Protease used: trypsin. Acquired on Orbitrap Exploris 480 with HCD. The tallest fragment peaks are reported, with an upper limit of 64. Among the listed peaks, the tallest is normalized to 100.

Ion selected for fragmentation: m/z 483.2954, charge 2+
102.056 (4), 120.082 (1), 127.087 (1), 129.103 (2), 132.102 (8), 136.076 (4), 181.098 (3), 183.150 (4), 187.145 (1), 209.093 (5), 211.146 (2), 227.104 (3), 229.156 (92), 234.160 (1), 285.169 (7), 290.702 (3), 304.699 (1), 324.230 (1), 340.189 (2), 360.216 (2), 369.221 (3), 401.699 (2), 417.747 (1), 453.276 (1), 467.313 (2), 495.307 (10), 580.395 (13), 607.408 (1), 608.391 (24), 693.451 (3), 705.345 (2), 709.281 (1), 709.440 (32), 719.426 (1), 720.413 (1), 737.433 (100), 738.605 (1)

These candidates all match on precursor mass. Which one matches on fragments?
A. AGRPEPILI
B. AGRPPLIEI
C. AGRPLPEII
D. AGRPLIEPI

The answer is AGRPLIEPI, option D. b and y ions matched in the spectrum: 3 for A, 3 for B, 4 for C and 9 for D.

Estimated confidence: high, 99%
Marked peaks: {"y1": 132.102, "y2": 229.156, "b3": 285.169, "b5": 495.307, "b6": 608.391, "b6++": 304.699, "b7": 737.433, "b7++": 369.221, "b8++": 417.747, "y2-H2O": 211.146, "y3-H2O": 340.189, "y4-H2O": 453.276, "b7-H2O": 719.426, "b7-NH3": 720.413, "b7-H2O++": 360.216, "a5": 467.313, "a6": 580.395, "a7": 709.440, "int(EP-H2O)": 209.093, "int(EP)": 227.104, "int(PLI)": 324.230, "immonium E": 102.056}